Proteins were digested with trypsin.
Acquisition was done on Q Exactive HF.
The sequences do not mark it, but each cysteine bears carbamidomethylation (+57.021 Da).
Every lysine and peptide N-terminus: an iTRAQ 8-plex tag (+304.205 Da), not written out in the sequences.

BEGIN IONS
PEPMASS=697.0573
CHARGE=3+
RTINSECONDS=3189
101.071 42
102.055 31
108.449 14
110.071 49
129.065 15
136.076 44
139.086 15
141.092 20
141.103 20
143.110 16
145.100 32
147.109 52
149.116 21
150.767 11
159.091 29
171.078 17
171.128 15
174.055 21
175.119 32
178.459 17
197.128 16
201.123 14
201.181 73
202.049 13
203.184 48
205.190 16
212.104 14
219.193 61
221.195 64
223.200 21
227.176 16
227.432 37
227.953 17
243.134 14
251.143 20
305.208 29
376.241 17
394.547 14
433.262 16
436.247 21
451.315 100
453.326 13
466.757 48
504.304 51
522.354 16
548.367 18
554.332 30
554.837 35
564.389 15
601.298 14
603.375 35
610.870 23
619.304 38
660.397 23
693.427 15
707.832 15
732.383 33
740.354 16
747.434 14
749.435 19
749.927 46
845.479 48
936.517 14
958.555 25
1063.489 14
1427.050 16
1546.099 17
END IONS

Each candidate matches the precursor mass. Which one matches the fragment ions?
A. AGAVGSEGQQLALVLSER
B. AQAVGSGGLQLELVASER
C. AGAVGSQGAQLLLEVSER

AGAVGSQGAQLLLEVSER, choice C. Matched b and y ions stand at 5 for A, 2 for B and 9 for C.

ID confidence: confident, 99%
What each peak is:
101.071,immonium Q
102.055,immonium E
175.119,y1
504.304,b3
601.298,y5-H2O
603.375,b4
619.304,y5
660.397,b5
732.383,y6
747.434,b6
845.479,y7
958.555,y8